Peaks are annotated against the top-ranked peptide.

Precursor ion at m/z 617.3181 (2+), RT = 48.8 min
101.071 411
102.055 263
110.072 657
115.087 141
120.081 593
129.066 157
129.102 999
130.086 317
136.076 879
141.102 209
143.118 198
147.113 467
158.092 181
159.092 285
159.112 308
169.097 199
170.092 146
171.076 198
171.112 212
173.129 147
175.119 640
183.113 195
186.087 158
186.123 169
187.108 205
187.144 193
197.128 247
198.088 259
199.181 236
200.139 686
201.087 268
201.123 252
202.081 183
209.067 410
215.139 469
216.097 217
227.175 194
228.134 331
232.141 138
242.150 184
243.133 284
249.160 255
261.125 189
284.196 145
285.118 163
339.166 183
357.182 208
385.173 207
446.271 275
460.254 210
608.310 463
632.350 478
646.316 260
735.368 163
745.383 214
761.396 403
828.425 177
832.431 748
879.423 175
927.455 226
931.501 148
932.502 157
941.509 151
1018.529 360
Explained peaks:
| m/z | ion |
|---|---|
| 175.119 | y1 +R |
| 446.271 | y4 +SLA |
| 632.350 | y5 +W |
| 761.396 | y6 +E |
| 832.431 | y7 +A |
| 931.501 | y8 +V |
| 1018.529 | y9 +S |
| 216.097 | b2 +QS |
| 158.092 | y1-NH3 |
| 198.088 | b2-H2O |
| 285.118 | b3-H2O |
| 385.173 | b4-NH3 |
| 101.071 | a1 |
| 608.310 | parent-H2O++ |
| 102.055 | E immonium |
| 159.092 | W immonium |
| 932.502 | y8 isotope |
Rank 1: QSSVAEWSLAR (prob. 90%)
Mods: none; Error: +5.4 ppm; Cleavages seen: 7 of 10

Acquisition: Sample origin: Drosophila melanogaster. The protein sample was treated with trypsin for digestion. The measurements used Q Exactive as the mass spectrometer and HCD for fragmentation.